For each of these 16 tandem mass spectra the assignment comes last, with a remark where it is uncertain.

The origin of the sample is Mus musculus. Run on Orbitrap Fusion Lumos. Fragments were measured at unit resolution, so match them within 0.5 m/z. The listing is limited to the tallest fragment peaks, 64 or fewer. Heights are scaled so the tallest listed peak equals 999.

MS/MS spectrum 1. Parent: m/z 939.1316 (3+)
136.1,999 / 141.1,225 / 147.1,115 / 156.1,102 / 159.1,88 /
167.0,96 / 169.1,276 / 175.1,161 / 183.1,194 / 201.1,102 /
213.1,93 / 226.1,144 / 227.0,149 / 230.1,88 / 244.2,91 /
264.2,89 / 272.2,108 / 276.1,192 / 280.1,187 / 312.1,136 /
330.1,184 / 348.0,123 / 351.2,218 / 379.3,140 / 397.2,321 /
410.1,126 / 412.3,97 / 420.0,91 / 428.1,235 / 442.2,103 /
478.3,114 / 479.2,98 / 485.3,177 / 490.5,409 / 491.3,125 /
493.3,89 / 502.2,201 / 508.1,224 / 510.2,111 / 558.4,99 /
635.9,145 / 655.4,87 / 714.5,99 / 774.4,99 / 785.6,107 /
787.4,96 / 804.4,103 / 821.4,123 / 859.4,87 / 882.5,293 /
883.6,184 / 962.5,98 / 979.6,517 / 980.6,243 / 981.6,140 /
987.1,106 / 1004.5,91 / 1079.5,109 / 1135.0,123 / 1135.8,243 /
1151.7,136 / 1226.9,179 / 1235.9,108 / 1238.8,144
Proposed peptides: no confident match
Measured neutral mass: 2814.373 Da

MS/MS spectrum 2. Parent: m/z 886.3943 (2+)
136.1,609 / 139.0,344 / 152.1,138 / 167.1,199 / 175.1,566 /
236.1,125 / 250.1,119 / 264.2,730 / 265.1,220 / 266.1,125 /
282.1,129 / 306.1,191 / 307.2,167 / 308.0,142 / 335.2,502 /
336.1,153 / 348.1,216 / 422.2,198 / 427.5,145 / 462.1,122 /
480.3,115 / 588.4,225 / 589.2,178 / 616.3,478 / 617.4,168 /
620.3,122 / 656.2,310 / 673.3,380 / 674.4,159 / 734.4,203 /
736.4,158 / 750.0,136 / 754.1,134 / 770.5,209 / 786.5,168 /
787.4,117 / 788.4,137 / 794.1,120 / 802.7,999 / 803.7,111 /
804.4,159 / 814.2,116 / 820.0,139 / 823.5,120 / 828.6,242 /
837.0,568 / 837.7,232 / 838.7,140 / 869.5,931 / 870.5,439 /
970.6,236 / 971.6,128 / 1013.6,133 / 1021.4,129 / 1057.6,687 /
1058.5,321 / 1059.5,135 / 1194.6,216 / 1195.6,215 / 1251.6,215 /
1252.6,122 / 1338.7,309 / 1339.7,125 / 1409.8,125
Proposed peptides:
1. S[Phospho]PPASGHSTPVGPTQDR selected as M+1	98%
Elemental formula: C70H112N23O29P
Matched intensity: 58%
Bonds covered: 12 of 16
Measured neutral mass: 1770.774 Da (M+1 peak)
Explained peaks: 167.1 b2-98, 175.1 y1, 264.2 b3-98, 265.1 b2, 335.2 b4-98, 422.2 b5-98, 616.3 y5 or b7-98, 673.3 y6, 674.4 y6 isotope, 750.0 b16-98^2+, 754.1 y15^2+, 802.7 y16^2+, 804.4 b9-98, 837.0 precursor-98^2+, 869.5 y8, 870.5 y8 isotope, 970.6 y9, 971.6 y9 isotope, 1057.6 y10, 1058.5 y10 isotope, 1194.6 y11, 1251.6 y12, 1252.6 b13, 1338.7 y13, 1339.7 y13 isotope, 1409.8 y14

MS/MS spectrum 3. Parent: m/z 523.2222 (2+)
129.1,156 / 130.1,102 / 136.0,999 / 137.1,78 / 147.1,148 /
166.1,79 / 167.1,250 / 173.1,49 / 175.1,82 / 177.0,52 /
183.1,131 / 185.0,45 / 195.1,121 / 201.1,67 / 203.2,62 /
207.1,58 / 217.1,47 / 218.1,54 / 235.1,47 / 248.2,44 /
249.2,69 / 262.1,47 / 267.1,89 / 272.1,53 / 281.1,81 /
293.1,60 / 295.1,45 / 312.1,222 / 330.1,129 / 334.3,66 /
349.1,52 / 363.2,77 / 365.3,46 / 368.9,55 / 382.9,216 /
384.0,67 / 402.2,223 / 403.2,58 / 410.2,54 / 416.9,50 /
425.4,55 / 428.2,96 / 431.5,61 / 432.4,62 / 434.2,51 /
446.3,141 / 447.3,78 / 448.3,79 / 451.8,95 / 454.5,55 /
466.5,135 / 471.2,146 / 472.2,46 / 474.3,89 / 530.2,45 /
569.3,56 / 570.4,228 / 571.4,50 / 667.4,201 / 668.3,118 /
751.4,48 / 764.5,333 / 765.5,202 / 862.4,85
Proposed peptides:
1. LS[Phospho]PVS[Phospho]PSAK	98%
Elemental formula: C39H70N10O19P2
Mass error: +0.4 ppm
Matched intensity: 25%
Bonds covered: 5 of 8
Measured neutral mass: 1044.430 Da
Explained peaks: 129.1 y1-18, 147.1 y1, 183.1 b2-98, 201.1 y2-17, 218.1 y2, 281.1 b2, 402.2 y4, 403.2 y4 isotope, 471.2 y5-98, 472.2 y5-98 isotope, 474.3 precursor-98^2+, 569.3 y5, 570.4 y6-98, 571.4 y6-98 isotope, 667.4 y7-98

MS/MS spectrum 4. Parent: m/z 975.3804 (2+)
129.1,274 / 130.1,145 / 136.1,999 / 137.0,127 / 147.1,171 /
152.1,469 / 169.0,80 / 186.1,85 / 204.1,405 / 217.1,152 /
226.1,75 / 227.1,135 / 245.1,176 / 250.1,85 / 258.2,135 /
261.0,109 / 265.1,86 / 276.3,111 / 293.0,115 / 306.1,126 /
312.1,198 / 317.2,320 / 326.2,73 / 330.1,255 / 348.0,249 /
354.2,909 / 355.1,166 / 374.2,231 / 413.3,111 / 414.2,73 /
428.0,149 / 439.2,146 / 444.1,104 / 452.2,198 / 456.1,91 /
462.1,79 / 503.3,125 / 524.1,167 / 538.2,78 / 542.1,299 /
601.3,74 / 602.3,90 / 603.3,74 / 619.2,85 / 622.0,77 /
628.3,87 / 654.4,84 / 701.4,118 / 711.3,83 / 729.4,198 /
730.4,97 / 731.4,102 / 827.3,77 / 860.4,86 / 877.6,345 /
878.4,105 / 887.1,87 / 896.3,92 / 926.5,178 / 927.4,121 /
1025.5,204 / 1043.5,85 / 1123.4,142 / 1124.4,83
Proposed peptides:
1. GRGT[Phospho]PSSSDS[Phospho]EPEGELGK	95%
Elemental formula: C71H118N22O38P2
Mass error: +0.5 ppm
Matched intensity: 35%
Bonds covered: 8 of 17
Measured neutral mass: 1948.746 Da
Explained peaks: 129.1 y1-18, 147.1 y1, 186.1 a2 or y2-18, 204.1 y2, 317.2 y3, 354.2 b4-98, 355.1 b4-98 isotope, 452.2 b4, 503.3 y5, 538.2 b6-98, 619.2 b6-17, 701.4 y13^2+, 729.4 y7, 730.4 y7 isotope, 827.3 b9-98, 926.5 precursor-98^2+, 1025.5 y9, 1123.4 b11-98 or y10-17

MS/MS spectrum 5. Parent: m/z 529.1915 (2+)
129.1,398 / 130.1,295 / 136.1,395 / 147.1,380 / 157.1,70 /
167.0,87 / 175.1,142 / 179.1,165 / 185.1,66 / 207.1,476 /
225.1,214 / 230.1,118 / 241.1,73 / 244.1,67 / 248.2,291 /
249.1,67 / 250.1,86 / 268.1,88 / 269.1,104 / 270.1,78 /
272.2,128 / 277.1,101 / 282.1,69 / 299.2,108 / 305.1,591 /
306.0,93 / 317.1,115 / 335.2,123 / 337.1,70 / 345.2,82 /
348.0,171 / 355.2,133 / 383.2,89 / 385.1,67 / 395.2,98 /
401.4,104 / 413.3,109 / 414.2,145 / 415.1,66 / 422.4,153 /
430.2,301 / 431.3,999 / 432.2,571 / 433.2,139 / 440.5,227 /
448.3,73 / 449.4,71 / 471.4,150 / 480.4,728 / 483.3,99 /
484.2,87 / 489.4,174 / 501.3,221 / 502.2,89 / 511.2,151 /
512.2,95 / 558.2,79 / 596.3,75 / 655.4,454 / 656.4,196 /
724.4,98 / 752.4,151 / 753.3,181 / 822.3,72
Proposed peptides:
1. HS[Phospho]PGS[Phospho]PSTK	90%
2. HS[Phospho]PGSPS[Phospho]TK	5%
Elemental formula: C37H62N12O20P2
Mass error: +0.6 ppm
Matched intensity: 44%
Bonds covered: 5 of 8
Measured neutral mass: 1056.368 Da
Explained peaks, taking the likeliest candidate: 129.1 y1-18, 147.1 y1, 207.1 b2-98, 230.1 b4^2+ or y2-18, 248.2 y2, 277.1 a2, 305.1 b2, 335.2 y3, 385.1 b3-17, 414.2 y4-18, 432.2 y4, 433.2 y4 isotope, 480.4 precursor-98^2+, 501.3 y5-98, 502.2 y5-98 isotope, 558.2 y6-98, 655.4 y7-98, 753.3 y7, 822.3 y8-98

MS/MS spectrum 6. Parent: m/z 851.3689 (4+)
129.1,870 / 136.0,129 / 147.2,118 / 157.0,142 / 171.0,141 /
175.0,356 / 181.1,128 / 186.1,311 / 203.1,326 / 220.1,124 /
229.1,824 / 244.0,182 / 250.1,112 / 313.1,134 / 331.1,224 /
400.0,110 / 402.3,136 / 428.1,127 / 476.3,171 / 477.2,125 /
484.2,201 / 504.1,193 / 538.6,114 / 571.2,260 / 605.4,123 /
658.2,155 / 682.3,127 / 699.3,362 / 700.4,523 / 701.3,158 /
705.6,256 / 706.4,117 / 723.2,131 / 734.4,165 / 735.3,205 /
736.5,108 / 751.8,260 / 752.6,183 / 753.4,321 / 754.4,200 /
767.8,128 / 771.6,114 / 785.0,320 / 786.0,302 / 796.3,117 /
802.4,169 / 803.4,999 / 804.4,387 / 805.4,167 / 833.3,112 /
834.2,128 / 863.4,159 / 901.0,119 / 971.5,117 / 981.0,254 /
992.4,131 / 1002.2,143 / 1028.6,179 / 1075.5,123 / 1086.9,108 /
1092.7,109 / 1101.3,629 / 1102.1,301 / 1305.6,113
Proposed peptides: none found
Measured neutral mass: 3401.446 Da

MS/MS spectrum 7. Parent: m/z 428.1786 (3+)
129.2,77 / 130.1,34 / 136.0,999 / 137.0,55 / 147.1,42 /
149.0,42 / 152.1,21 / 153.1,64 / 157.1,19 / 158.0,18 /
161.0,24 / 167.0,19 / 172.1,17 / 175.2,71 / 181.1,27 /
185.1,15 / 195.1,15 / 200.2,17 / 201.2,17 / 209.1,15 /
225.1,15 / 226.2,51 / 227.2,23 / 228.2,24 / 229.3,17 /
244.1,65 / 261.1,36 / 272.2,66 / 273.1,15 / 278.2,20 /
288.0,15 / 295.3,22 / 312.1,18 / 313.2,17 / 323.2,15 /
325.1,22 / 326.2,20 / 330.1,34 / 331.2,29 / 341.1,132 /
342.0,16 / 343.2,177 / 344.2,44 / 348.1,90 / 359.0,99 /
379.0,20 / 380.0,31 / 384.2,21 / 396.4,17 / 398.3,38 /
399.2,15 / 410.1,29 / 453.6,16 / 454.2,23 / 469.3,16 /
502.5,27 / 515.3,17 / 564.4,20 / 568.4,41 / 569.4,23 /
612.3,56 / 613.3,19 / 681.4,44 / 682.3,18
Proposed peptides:
1. T[Phospho]PPKS[Phospho]PGDPAR	99%
Elemental formula: C48H81N15O22P2
Mass error: -1.3 ppm
Matched intensity: 21%
Bonds covered: 3 of 10
Measured neutral mass: 1281.514 Da
Explained peaks: 175.2 y1, 181.1 b2-98, 261.1 b2-18, 341.1 y7-98^2+, 343.2 y3, 348.1 a3, 612.3 y6, 613.3 y6 isotope, 681.4 y7-98, 682.3 y7-98 isotope

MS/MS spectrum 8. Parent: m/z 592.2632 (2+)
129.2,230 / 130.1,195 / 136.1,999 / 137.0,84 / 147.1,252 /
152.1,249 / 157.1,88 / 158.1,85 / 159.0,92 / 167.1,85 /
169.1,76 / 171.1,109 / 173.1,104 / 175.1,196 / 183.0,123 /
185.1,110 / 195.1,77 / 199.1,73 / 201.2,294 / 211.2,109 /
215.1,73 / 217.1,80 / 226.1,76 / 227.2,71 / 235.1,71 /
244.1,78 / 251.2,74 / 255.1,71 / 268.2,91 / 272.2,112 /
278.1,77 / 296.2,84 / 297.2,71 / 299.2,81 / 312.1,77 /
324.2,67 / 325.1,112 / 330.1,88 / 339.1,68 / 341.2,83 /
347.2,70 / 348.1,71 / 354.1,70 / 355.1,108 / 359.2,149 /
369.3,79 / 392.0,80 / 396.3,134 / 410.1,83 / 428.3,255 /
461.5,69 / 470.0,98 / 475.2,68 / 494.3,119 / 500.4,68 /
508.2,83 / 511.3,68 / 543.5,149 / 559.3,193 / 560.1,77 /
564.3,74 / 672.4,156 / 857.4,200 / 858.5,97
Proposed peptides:
1. EVGGALMS[Phospho]PSR	90%
2. EVGGALMSPS[Phospho]R	10%
Elemental formula: C45H79N14O19PS
Mass error: +1.2 ppm
Matched intensity: 32%
Bonds covered: 2 of 10
Measured neutral mass: 1182.512 Da
Explained peaks, taking the likeliest candidate: 157.1 y1-18, 175.1 y1, 201.2 a2, 211.2 b2-18, 244.1 y2-18, 268.2 b3-18, 325.1 b4-18, 341.2 y3-18, 359.2 y3, 396.3 b5-18, 428.3 y4-98, 508.2 y4-18, 543.5 precursor-98^2+, 559.3 y5-98, 560.1 y5-98 isotope, 672.4 y6-98, 857.4 y9-98, 858.5 y9-98 isotope

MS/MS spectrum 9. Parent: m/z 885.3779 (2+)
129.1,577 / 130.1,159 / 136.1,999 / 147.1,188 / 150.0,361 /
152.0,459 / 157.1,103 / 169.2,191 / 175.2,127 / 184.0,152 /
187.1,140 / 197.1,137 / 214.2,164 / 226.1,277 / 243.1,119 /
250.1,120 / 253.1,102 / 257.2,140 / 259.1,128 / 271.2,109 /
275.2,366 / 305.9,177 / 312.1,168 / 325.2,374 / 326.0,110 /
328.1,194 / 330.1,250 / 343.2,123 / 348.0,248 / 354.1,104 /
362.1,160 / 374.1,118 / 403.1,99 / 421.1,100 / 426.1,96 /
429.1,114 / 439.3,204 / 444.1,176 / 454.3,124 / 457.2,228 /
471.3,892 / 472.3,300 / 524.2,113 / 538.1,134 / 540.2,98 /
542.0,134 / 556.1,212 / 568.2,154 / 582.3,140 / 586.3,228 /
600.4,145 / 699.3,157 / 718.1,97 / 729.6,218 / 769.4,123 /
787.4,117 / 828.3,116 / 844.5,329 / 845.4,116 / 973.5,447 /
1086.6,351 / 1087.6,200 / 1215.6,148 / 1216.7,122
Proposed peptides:
1. GGS[Phospho]SGEELEDEEPVKK	50%
2. GGSS[Phospho]GEELEDEEPVKK	45%
Measured neutral mass: 1768.741 Da
Explained peaks, taking the likeliest candidate: 129.1 y1-18, 147.1 y1, 184.0 b3-98, 257.2 y2-18, 271.2 b4-98, 275.2 y2, 328.1 b5-98, 426.1 b5, 457.2 b6-98, 471.3 y4, 472.3 y4 isotope, 586.3 b7-98, 600.4 y5, 699.3 b8-98, 729.6 y6, 828.3 b9-98, 844.5 y7, 845.4 y7 isotope, 973.5 y8, 1086.6 y9, 1087.6 y9 isotope, 1215.6 y10, 1216.7 y10 isotope

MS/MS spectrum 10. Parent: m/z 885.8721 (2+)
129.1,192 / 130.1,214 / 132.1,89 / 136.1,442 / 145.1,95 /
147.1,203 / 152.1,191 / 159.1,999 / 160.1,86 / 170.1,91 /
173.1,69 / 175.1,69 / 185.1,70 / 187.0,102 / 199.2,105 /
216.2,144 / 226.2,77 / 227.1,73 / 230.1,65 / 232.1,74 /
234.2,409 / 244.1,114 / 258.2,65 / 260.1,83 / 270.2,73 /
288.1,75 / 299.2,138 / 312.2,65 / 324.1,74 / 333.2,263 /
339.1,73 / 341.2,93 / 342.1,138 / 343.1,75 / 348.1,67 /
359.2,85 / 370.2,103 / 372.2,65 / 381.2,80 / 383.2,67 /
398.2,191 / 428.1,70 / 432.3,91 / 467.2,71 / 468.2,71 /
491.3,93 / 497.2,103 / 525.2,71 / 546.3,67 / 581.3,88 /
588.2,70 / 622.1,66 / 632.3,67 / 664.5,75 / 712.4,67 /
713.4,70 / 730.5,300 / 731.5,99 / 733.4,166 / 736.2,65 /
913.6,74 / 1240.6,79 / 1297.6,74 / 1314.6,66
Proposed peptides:
1. ATWGDGGDNS[Phospho]PSNVVSK	98%
Elemental formula: C70H108N21O31P
Mass error: +2.2 ppm
Matched intensity: 53%
Bonds covered: 10 of 16
Measured neutral mass: 1769.730 Da
Explained peaks: 129.1 y1-18, 130.1 y1-17, 145.1 a2, 147.1 y1, 159.1 Imm-W, 173.1 b2, 216.2 y2-18, 234.2 y2, 333.2 y3, 341.2 b3-18, 342.1 b3-17, 359.2 b3, 398.2 b4-18, 432.3 y4, 497.2 y9-18^2+, 546.3 y5, 588.2 b6, 712.4 y7-18, 713.4 y7-17, 730.5 y7, 731.5 y7 isotope, 913.6 y9-98, 1240.6 y12, 1314.6 y14-98

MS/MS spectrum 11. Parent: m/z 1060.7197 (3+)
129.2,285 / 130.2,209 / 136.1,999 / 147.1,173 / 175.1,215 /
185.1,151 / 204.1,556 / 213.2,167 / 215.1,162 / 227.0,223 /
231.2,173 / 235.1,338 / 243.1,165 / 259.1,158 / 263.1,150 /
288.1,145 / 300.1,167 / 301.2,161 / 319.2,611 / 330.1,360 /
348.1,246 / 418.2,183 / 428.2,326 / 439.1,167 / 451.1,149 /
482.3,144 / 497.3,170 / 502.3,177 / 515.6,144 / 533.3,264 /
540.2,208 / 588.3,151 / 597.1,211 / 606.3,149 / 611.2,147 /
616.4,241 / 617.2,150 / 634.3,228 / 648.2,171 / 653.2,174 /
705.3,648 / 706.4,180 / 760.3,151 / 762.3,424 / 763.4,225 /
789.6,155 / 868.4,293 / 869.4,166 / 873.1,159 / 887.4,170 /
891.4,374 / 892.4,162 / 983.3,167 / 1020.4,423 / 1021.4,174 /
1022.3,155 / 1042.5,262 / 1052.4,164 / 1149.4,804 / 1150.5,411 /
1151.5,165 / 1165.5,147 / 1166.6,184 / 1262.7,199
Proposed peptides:
1. DFFSHQEEEIEEDS[Phospho]DLS[Phospho]DYGDDVDGK	99%
Elemental formula: C127H180N30O62P2
Mass error: +1.4 ppm
Matched intensity: 54%
Bonds covered: 17 of 25
Measured neutral mass: 3179.137 Da
Explained peaks: 136.1 Imm-Y, 147.1 y1, 204.1 y2, 235.1 a2, 263.1 b2, 319.2 y3, 418.2 y4, 497.3 b4, 533.3 y5, 606.3 a5, 634.3 b5, 648.2 y6, 705.3 y7, 706.4 y7 isotope, 762.3 b6, 763.4 b6 isotope, 868.4 y8, 869.4 y8 isotope, 891.4 b7, 892.4 b7 isotope, 983.3 y9, 1020.4 b8, 1021.4 b8 isotope, 1052.4 y10-98, 1149.4 b9, 1165.5 y11-98, 1262.7 b10

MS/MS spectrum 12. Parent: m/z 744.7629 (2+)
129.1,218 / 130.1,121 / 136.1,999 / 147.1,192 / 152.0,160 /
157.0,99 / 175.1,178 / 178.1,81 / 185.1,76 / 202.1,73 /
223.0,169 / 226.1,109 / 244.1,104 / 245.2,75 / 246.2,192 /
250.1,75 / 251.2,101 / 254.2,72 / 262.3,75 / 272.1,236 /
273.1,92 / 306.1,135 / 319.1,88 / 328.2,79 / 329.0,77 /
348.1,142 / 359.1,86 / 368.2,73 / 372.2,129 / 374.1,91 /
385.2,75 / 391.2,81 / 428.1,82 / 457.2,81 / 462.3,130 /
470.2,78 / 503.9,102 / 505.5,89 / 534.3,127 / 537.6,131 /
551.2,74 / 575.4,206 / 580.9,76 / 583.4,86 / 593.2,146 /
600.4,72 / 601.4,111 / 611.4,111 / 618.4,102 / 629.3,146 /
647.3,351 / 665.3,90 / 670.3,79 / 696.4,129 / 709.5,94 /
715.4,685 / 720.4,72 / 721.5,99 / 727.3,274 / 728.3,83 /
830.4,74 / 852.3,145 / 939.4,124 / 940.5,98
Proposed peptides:
1. YSNSSGGS[Phospho]YDEDK	75%
2. YSNSS[Phospho]GGSYDEDK	20%
Measured neutral mass: 1487.511 Da
Explained peaks, taking the likeliest candidate: 129.1 y1-18, 147.1 y1, 223.0 a2, 244.1 y2-18, 251.2 b2, 262.3 y2, 348.1 b3-17, 374.1 y3-17, 391.2 y3, 470.2 y9-98^2+, 852.3 y8-98, 939.4 y9-98

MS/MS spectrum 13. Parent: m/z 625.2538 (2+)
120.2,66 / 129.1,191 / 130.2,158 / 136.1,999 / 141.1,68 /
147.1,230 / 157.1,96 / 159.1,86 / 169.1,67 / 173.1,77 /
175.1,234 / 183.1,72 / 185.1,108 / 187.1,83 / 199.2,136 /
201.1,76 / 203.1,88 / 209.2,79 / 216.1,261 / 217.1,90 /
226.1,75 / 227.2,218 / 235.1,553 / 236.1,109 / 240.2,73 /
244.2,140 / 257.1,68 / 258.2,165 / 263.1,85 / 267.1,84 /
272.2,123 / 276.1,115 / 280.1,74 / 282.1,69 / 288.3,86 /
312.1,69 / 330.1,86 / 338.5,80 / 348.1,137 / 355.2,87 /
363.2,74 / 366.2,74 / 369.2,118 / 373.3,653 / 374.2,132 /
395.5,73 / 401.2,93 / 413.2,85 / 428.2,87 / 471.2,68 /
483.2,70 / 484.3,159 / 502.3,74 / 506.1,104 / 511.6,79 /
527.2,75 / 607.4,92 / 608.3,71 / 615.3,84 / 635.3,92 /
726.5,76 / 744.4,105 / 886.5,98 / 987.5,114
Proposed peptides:
1. DFY[Phospho]ELEPEK	99%
Elemental formula: C54H77N10O22P
Mass error: -1.7 ppm
Matched intensity: 36%
Bonds covered: 7 of 8
Measured neutral mass: 1248.493 Da
Explained peaks: 120.2 Imm-F, 129.1 y1-18, 147.1 y1, 235.1 a2, 258.2 y2-18, 263.1 b2, 276.1 y2, 355.2 y3-18, 373.3 y3, 374.2 y3 isotope, 484.3 y4-18, 502.3 y4, 506.1 b3, 615.3 y5, 635.3 b4, 726.5 y6-18, 744.4 y6, 987.5 y7

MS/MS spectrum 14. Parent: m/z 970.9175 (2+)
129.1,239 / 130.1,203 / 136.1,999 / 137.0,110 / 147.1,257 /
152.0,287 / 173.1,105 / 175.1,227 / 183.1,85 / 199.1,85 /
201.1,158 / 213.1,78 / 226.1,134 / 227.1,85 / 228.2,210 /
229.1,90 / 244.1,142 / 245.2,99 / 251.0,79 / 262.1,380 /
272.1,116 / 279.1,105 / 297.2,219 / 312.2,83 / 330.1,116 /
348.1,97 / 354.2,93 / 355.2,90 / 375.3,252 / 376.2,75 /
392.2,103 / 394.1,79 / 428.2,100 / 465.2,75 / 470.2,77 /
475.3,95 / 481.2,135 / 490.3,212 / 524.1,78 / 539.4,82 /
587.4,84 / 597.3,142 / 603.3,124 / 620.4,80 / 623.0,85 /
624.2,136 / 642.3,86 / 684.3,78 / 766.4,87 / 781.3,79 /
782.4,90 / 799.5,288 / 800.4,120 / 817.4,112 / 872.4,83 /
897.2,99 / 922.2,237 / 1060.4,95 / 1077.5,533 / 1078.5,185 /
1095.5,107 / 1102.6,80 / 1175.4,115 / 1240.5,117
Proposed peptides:
1. RAS[Phospho]GSGVSDYDYLDLDK	75%
2. RASGS[Phospho]GVSDYDYLDLDK	20%
Measured neutral mass: 1939.820 Da
Explained peaks, taking the likeliest candidate: 129.1 a1 or y1-18, 136.1 Imm-Y, 147.1 y1, 228.2 b2, 244.1 y2-18, 262.1 y2, 297.2 b3-98, 354.2 b4-98, 375.3 y3, 376.2 y3 isotope, 490.3 y4, 539.4 b11-98^2+ or b5, 597.3 b7-98, 603.3 y5, 684.3 b8-98, 766.4 y6, 782.4 b8, 799.5 b9-98, 800.4 b9-98 isotope, 897.2 b9, 922.2 precursor-98^2+, 1060.4 b10, 1077.5 b11-98, 1078.5 b11-98 isotope, 1175.4 b11, 1240.5 b12-98

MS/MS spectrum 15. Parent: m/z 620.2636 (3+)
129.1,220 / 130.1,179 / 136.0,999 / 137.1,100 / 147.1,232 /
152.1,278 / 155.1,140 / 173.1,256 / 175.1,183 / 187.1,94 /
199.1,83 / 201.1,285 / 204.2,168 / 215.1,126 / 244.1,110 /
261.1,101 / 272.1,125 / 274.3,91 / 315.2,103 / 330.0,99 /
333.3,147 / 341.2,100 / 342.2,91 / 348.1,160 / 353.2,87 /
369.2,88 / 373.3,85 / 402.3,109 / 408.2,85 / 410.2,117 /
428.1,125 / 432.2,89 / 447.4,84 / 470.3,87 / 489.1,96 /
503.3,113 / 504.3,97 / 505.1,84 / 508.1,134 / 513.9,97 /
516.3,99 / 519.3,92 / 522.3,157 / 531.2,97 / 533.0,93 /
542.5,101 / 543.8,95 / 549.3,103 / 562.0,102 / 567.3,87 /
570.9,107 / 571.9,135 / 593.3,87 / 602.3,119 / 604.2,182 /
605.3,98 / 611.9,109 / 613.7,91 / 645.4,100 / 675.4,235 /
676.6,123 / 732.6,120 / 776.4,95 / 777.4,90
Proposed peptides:
1. EAAEMEGS[Phospho]PTTATAVEGK	90%
2. EAAEMEGSPT[Phospho]TATAVEGK	5%
Elemental formula: C72H120N19O34PS
Mass error: -0.7 ppm
Matched intensity: 26%
Bonds covered: 9 of 17
Measured neutral mass: 1857.769 Da
Explained peaks, taking the likeliest candidate: 147.1 y1, 173.1 a2, 187.1 y2-17, 201.1 b2, 204.2 y2, 244.1 a3, 272.1 b3, 315.2 y3-18, 333.3 y3, 432.2 y4, 503.3 y5, 543.8 b11-98^2+, 675.4 y7, 676.6 y7 isotope, 776.4 y8

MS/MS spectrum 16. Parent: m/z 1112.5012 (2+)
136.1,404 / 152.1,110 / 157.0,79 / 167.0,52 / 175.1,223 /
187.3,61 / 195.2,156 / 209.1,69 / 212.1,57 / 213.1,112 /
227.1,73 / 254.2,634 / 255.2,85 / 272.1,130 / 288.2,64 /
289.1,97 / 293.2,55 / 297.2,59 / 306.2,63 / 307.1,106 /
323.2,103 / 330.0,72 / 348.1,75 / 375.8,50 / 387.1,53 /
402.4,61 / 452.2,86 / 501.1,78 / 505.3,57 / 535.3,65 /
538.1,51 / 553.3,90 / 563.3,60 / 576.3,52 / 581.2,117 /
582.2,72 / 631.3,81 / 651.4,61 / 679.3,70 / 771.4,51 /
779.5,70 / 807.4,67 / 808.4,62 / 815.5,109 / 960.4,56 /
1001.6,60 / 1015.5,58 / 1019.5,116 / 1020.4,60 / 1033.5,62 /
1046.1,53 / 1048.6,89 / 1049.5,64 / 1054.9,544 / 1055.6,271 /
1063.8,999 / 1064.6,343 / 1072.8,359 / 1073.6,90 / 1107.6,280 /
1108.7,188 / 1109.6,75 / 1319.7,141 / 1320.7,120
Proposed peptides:
1. RPS[Phospho]EEPEPDYEAIQTLNR	99%
Elemental formula: C91H143N26O37P
Mass error: +1.5 ppm
Matched intensity: 49%
Bonds covered: 9 of 17
Measured neutral mass: 2222.988 Da
Explained peaks: 136.1 Imm-Y, 157.0 y1-18, 175.1 y1, 254.2 b2, 272.1 y2-17, 289.1 y2, 323.2 b3-98, 402.4 y3, 452.2 b4-98, 581.2 b5-98, 631.3 y5, 679.3 b5, 807.4 b7-98, 815.5 y7, 1019.5 b9-98, 1020.4 b9-98 isotope, 1063.8 precursor-98^2+, 1107.6 y9, 1108.7 y9 isotope, 1319.7 y11, 1320.7 y11 isotope